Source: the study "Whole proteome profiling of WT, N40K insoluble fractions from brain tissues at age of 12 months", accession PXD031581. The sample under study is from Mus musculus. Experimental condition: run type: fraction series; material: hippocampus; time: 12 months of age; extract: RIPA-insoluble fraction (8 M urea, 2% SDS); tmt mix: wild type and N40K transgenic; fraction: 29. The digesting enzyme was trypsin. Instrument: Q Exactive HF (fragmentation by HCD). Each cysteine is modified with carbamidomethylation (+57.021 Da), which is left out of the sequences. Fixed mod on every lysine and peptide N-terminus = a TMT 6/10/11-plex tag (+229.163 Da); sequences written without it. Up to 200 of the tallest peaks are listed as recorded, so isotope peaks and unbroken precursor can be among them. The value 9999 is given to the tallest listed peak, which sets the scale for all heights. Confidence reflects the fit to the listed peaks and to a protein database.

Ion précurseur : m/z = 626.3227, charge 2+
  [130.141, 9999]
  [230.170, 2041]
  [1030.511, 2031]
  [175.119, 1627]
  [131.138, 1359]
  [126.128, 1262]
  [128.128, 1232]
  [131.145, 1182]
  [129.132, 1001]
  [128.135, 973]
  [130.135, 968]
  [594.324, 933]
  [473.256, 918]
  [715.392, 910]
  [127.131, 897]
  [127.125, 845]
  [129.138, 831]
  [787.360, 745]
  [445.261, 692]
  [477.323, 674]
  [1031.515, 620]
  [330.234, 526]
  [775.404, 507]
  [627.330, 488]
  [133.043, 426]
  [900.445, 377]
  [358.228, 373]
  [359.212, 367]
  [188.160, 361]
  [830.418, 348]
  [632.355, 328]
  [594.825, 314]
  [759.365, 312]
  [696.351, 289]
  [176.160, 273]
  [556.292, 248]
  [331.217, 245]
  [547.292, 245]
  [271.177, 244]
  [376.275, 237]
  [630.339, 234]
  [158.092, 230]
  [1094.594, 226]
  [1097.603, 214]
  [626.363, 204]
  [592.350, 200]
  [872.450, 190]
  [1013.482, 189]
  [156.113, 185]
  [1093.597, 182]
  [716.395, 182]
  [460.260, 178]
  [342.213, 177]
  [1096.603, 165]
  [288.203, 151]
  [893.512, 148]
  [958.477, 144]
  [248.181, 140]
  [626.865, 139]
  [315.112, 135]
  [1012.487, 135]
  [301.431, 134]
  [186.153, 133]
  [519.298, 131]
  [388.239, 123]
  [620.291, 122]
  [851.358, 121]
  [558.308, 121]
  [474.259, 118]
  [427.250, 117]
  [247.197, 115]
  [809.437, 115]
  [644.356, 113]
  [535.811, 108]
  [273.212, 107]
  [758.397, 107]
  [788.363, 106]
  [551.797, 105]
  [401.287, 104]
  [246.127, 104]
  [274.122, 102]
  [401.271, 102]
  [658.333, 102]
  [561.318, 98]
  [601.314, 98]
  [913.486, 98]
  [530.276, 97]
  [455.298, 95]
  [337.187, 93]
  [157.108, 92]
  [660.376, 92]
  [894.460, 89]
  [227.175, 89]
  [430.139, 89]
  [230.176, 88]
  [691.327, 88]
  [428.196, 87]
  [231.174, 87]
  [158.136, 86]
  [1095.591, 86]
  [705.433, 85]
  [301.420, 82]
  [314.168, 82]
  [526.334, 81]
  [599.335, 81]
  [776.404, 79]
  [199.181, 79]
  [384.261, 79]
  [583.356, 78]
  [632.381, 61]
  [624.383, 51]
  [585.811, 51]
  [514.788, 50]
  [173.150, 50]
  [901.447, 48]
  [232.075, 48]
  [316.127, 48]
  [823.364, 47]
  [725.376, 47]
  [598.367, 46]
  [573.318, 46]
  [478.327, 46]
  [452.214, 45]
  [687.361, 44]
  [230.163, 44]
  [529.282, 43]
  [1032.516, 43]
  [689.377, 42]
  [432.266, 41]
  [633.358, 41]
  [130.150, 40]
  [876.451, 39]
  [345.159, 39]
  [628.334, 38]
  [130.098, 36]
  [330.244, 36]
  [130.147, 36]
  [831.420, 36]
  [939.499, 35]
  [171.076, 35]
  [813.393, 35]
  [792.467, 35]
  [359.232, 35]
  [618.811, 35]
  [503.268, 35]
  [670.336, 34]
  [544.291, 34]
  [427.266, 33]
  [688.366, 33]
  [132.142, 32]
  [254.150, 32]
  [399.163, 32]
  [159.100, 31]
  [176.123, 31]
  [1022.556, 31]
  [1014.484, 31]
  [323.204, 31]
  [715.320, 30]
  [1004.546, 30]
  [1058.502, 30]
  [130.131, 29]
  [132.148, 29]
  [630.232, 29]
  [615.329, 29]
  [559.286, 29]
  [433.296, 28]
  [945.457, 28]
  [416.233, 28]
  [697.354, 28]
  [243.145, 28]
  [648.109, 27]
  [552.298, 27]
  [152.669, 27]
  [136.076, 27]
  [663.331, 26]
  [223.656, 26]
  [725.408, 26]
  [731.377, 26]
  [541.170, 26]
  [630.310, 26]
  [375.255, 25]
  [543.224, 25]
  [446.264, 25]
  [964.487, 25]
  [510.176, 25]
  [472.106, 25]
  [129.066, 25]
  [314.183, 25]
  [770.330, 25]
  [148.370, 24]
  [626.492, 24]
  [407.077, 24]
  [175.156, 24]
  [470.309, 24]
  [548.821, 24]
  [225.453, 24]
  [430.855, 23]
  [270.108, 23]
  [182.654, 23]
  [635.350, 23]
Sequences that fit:
1. QDM[Oxidation]ACLIR, very strong, 99%
Modifications: oxidation on M3; Formula: C48[13C]4H91N14[15N]O16S2; Theoretical neutral mass: 1250.6314 Da; Intensity explained: 69%; Backbone bonds with an ion: 7 of 7; Observed mass: 1250.631 Da; Residues whose order the peaks leave open: none
Fragment matches:
ion	m/z
tag reporter	130.141
tag ion	230.170
y1	175.119
tag reporter	131.138
tag reporter	126.128
tag reporter	128.128
tag reporter	131.145
tag reporter	129.132
tag reporter	128.135
tag reporter	130.135
parent-CH4SO++	594.324
b2	473.256
y6-CH4SO	715.392
tag reporter	127.131
tag reporter	127.125
tag reporter	129.138
b5-CH4SO	787.360
a2	445.261
a1	330.234
b4-CH4SO	627.330
imm. C(cam)	133.043
b6-CH4SO	900.445
b1	358.228
y7-CH4SO	830.418
y5	632.355
parent-CH4SO++ M+1	594.825
b3-CH4SO	556.292
y2-NH3	271.177
y1-NH3	158.092
y6-CH4SO M+1	716.395
y2	288.203
b3	620.291
b5	851.358
b2 M+1	474.259
b5-CH4SO M+1	788.363
y3	401.287
y4	561.318
y1-H2O	157.108
b4	691.327
tag ion M+1	231.174
y3-NH3	384.261
b6-CH4SO M+1	901.447
a5	823.364
y5 M+1	633.358
int. ACL	345.159
b4-CH4SO M+1	628.334
tag reporter	130.147
y7-CH4SO M+1	831.420
b1 M+1	359.232
y4-NH3	544.291
tag reporter M+1	132.142
y1 M+1	176.123
tag reporter	130.131
tag reporter M+1	132.148
y5-NH3	615.329
a4	663.331
a2 M+1	446.264
Another precursor seems to contribute: ETSLDTK (2+, m/z 626.36): y1 376.275, b2 460.260, y2 477.323, b3 547.292, y3 592.350, b4 660.376, y4 705.433, b5 775.404, y5 792.467, b6 876.451, y6 893.512